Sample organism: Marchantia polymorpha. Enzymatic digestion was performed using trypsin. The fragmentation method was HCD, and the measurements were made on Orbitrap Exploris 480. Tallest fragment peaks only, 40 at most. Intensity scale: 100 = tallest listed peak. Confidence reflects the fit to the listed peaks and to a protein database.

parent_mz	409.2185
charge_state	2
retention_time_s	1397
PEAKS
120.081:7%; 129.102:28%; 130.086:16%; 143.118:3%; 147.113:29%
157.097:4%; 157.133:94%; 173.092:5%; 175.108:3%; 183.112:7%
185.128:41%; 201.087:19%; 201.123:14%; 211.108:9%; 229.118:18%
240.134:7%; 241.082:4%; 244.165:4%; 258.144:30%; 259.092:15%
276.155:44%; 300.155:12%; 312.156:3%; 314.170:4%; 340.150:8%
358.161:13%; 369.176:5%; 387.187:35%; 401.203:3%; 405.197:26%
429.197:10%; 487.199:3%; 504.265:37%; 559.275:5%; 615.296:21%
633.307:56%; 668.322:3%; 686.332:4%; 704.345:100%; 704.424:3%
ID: LAEVEEK - very strong
Mods: none; Elemental formula: C35H60N8O14; Calculated monoisotopic mass: 816.4229 Da; Mass error: -0.6 ppm; Intensity explained: 93%; Cleavages seen: 6 of 6; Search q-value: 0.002; Observed mass: 816.422 Da
Peak identities: [(129.10, "y(1)-H2O"), (130.09, "y(1)-NH3"), (147.11, "y(1)"), (157.13, "a(2)"), (173.09, "AE-CO internal"), (185.13, "b(2)"), (201.09, "AE internal"), (201.12, "EV-CO internal"), (211.11, "EV-H2O internal"), (229.12, "EV internal"), (241.08, "EE-H2O internal"), (258.14, "y(2)-H2O"), (259.09, "EE internal"), (276.16, "y(2)"), (300.16, "AEV internal"), (314.17, "b(3)"), (340.15, "EVE-H2O internal"), (358.16, "EVE internal"), (387.19, "y(3)-H2O"), (405.20, "y(3)"), (429.20, "AEVE internal"), (487.20, "EVEE internal"), (504.27, "y(4)"), (615.30, "y(5)-H2O"), (633.31, "y(5)"), (686.33, "y(6)-H2O"), (704.35, "y(6)")]